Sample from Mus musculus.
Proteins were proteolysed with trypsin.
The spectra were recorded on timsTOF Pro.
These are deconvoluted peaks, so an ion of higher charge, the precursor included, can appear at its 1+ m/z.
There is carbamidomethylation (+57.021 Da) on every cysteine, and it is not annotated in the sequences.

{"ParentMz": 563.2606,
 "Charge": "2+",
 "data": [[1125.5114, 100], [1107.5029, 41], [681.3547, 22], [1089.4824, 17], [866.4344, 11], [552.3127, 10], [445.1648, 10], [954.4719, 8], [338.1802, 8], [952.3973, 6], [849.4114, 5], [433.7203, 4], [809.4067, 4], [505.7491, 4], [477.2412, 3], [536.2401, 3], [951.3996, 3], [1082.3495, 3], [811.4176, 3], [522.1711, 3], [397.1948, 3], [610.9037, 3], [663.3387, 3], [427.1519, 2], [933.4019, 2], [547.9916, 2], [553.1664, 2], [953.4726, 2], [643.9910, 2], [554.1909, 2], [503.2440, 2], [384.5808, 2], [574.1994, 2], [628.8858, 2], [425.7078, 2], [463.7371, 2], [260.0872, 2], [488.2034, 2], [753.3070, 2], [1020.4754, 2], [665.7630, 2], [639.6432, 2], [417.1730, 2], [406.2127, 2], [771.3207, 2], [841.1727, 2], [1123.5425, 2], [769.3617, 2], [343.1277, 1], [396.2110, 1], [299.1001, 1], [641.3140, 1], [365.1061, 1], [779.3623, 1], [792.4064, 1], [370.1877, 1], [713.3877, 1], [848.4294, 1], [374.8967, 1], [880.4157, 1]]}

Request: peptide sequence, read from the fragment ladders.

The precursor has m/z 563.2606 and charge 2+, which gives a neutral mass of 1124.507 Da.

We read the y series from the C-terminus, starting from water plus a proton (19.018):
y2 338.1802: +319.1624 = maybe R + Y; order not shown
y? 552.3127: +214.1325 = maybe L/I + T; order not shown
y? 681.3547: +129.0420 = E
y? 809.4067: +128.0520 = Q
y? 866.4344: +57.0277 = G
y? 953.4726: +87.0382 = S
Going from the last y ion to the whole peptide (MH+): 172.04 = maybe D + G; order not shown

Take a proton (1.007) as the start and read the b series from the N-terminus:
b? 260.0872: +259.0799 = maybe C(+57.02) + V, or M + Q; order not shown
b? 445.1648: +185.0776 = maybe A + N, or G + Q; order not shown
b? 574.1994: +129.0346 = E
b? 951.3996: +377.2002 = a gap that this step does not resolve
Going from the last b ion to the whole peptide (MH+ minus water): 156.10 = R

The complement of y 338.1802 lies 163.06 from b 951.3996: Y

These singly charged ions give only part of the sequence: [172.04]SGQE[214.1325]YR.

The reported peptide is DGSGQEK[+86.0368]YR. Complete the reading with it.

172.04: DG, 172.048 by calculation
214.1325: K[+86.0368], 214.132 by calculation
The peptide's calculated mass is 1124.510 Da.

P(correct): 90%
Identified fragments: parent (1125.5114), y4 (681.3547), y6 (866.4344), y3 (552.3127), b5 (445.1648), y2 (338.1802), y6-17 (849.4114), y6^2+ (433.7203), y5 (809.4067), y8^2+ (505.7491), y7^2+ (477.2412), b8 (951.3996), y4-18 (663.3387), b5-18 (427.1519), b8-18 (933.4019), y7 (953.4726), b6 (574.1994), b3 (260.0872), a5 (417.1730), b7-17 (771.3207), y5-18^2+ (396.2110), b4-18 (299.1001), y6-18 (848.4294)